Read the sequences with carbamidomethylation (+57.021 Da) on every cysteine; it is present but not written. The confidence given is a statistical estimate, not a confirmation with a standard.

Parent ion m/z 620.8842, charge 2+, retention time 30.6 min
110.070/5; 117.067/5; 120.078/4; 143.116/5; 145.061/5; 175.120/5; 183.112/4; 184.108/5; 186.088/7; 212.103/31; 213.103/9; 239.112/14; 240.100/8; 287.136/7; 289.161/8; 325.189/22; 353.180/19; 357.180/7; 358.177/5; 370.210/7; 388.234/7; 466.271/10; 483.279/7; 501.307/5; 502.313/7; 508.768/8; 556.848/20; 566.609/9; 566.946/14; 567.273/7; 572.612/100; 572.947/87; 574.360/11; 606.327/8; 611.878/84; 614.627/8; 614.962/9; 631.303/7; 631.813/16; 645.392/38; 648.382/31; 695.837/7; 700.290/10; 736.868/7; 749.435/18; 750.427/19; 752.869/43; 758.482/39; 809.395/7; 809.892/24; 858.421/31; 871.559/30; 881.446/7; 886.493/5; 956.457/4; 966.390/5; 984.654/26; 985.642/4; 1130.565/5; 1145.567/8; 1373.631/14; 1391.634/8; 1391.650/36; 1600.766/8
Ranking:
* QQILLATQVVK: high
PTMs: none
Chemical formula: C56H101N15O16
Precursor mass error: -1.0 ppm
Intensity explained: 29%
Precursor neutral mass: 1239.754 Da
Stretches of unproven order: T7-K11
Explained peaks: 239.11 is b2-H2O | 240.10 is b2-NH3 | 353.18 is b3-NH3 | 370.21 is b3 | 466.27 is b4-NH3 | 556.85 is y10++ | 574.36 is y5 | 611.88 is precursor-H2O++ | 645.39 is y6 | 758.48 is y7 | 871.56 is y8 | 984.65 is y9

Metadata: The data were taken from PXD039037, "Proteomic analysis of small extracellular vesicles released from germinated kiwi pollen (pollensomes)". Taxon: Actinidia chinensis. The sample: material: extracellular vesicles from pollen; treatment: germinated pollen; medium: germination medium (10% sucrose, boric acid, calcium nitrate). The protease here was trypsin. These spectra were measured on TripleTOF 6600.